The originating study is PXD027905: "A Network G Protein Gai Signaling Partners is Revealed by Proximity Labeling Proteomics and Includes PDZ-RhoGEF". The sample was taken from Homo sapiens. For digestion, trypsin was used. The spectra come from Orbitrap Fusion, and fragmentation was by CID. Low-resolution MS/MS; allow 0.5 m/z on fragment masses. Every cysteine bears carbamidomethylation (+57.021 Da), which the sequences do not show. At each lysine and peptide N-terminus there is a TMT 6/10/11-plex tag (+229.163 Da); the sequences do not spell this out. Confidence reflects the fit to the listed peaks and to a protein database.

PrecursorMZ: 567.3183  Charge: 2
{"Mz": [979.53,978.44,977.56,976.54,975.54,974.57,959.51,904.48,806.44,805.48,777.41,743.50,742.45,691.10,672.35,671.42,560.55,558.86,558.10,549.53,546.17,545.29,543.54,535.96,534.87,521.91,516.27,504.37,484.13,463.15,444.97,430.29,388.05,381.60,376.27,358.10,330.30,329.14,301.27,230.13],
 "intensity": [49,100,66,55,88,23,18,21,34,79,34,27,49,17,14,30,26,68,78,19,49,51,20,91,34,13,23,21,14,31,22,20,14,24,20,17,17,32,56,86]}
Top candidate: VTQIACGR, near certain, 99%
PTMs: only the fixed ones
Molecular formula: C44[13C]4H85N14[15N]O14S
Intensity explained: 30%
Cleavages seen: 5 of 7
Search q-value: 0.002
Precursor neutral mass: 1132.622 Da
Labelled peaks:
* 463.15 = y4
* 805.48 = y7
* 329.14 = b1
* 430.29 = b2
* 671.42 = b4
* 742.45 = b5
* 959.51 = b7
* 301.27 = a1
* 558.10 = parent-H2O 2+
* 672.35 = b4 isotope
* 743.50 = b5 isotope
* 806.44 = y7 isotope